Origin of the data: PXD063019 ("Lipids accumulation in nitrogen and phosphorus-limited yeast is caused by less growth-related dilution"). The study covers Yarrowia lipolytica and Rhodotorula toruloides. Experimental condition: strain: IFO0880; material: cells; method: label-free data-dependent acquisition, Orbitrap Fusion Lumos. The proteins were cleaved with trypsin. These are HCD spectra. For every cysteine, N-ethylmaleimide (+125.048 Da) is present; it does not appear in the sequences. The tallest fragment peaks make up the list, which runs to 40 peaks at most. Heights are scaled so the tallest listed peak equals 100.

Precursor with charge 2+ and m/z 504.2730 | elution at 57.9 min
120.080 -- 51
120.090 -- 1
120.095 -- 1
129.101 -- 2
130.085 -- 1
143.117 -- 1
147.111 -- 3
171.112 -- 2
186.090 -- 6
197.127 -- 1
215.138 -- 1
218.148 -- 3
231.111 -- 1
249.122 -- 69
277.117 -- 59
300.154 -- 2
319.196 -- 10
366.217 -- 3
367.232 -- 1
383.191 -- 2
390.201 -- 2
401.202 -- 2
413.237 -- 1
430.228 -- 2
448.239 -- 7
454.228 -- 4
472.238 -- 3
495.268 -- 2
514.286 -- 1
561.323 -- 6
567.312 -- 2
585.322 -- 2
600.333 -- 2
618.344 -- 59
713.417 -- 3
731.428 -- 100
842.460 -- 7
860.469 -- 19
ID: FEIGLETAK
Certainty: high
Alternative assignments: n/a
Mods: none; Chemical formula: C46H74N10O15; Explained intensity: 94%; Neutral mass: 1006.531 Da; Termini: one end was not made by the enzyme
Peaks accounted for: y1 147.111, y2 218.148, y3 319.196, y4 448.239, y5 561.323, y6 618.344, y7 731.428, y7(2+) 366.217, y8 860.469, b2 277.117, b3 390.201, y1-H2O 129.101, y1-NH3 130.085, y4-H2O 430.228, y6-H2O 600.333, y7-H2O 713.417, y8-H2O 842.460, a2 249.122, precursor-H2O(2+) 495.268, internal IG-CO 143.117, internal IG 171.112, internal EIG 300.154, internal GLET 401.202, internal EIGL 413.237, F immonium 120.080